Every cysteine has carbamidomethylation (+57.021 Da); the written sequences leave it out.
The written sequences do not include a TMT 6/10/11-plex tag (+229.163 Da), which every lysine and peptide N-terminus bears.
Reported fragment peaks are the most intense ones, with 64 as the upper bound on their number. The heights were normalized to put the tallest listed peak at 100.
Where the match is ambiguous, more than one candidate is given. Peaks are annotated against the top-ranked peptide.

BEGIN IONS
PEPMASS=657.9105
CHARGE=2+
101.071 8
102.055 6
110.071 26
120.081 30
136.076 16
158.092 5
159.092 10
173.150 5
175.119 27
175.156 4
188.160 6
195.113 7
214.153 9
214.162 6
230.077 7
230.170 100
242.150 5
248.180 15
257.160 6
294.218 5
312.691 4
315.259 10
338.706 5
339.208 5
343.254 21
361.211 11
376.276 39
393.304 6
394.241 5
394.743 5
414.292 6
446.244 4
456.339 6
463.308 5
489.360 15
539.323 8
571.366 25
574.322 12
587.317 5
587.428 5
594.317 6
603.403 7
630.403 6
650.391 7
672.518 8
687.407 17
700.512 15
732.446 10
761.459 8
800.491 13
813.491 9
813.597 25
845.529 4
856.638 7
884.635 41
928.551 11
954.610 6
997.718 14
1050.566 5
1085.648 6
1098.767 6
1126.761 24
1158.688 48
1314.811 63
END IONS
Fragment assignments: 175.119 = y1 | 954.610 = y8 | 361.211 = b1 | 574.322 = b3 | 687.407 = b4 | 800.491 = b5 | 928.551 = b6 | 158.092 = y1-17 | 257.160 = y2-17 | 1314.811 = p | 101.071 = imm(Q) | 230.170 = intact tag
Top candidate: MVNLLQIVR - 90%
Modified residues: only the fixed ones; Molecular formula: C56[13C]4H108N15[15N]O14S; Monoisotopic mass: 1313.8056 Da; Error: +0.6 ppm; Matched intensity: 32%; Cleavages seen: 6 of 8; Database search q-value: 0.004; Protein's organism: Homo sapiens; Precursor neutral mass: 1313.806 Da; Residues whose order the peaks leave open: V2-N3, I7-V8

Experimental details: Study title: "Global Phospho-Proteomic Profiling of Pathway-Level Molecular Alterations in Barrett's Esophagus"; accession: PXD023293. In terms of species, the sample is from Homo sapiens. Biopsies lysed in 8 M urea, homogenized, reduced/alkylated, trypsin digested, TMT-11plex labelled and pooled; offline reverse-phase fractionation (discovery cohort); TiO2 phosphopeptide enrichment; Easy nLC 1200 nanoflow LC on Q Exactive HF-X, HCD; MaxQuant search. Enzymatic digestion was performed using trypsin. MS used: Q Exactive HF-X. Where isotope peaks gave a fragment's charge, it was converted to its singly charged m/z.